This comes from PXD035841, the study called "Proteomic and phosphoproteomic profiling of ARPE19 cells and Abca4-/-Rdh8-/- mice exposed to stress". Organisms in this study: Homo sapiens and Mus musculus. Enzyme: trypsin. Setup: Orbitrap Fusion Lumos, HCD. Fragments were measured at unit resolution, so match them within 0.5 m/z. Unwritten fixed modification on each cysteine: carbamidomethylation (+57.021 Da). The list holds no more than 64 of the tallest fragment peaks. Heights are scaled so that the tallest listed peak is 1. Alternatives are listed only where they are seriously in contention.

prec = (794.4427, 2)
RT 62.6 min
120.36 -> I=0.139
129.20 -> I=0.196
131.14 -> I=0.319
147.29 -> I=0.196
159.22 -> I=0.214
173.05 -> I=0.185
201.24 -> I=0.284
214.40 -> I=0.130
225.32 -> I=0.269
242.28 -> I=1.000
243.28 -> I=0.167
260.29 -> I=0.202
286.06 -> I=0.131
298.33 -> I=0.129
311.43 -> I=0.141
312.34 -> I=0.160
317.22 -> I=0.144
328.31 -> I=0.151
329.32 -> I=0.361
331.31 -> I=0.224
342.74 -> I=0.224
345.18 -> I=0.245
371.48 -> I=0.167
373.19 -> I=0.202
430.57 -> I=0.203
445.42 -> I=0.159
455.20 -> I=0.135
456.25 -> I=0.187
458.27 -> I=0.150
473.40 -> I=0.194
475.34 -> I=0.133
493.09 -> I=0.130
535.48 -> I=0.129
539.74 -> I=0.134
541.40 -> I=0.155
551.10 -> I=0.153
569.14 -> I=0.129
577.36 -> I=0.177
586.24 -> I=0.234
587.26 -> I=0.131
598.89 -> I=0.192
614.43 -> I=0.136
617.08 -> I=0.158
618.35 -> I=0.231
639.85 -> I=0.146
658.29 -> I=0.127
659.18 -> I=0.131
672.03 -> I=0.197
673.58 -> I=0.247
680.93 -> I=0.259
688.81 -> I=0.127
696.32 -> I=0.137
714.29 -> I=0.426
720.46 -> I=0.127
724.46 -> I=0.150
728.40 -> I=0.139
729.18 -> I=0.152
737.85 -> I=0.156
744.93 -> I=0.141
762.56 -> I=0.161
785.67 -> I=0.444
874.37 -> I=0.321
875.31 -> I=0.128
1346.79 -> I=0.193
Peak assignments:
147.29 → y1+ +K
260.29 → y2+ +L
331.31 → y3+ +A
430.57 → y4+ +V
577.36 → y5+ +F
874.37 → y8+ +PEA
1346.79 → y13+
242.28 → b2+ +LQ
329.32 → b3+ +S
473.40 → b5+ +SG
586.24 → b6+ +I
714.29 → b7+ +Q
129.20 → y1-H2O+
225.32 → b2-NH3+
312.34 → b3-NH3+
455.20 → b5-H2O+
456.25 → b5-NH3+
696.32 → b7-H2O+
214.40 → a2+
445.42 → a5+
785.67 → p-H2O++
120.36 → immonium F
875.31 → y8+ isotope
Best candidate: LQSSGIQPEAFVALK
Chance of being right: 0.99
Other candidates: none found
Modifications: none
Calculated monoisotopic mass: 1586.8668 Da
Precursor error: +2.5 ppm
Explained intensity: 46%
Bonds covered: 10 of 14
Organism: Mus musculus
Order not shown by the fragments: L1-Q2, S4-G5, P8-A10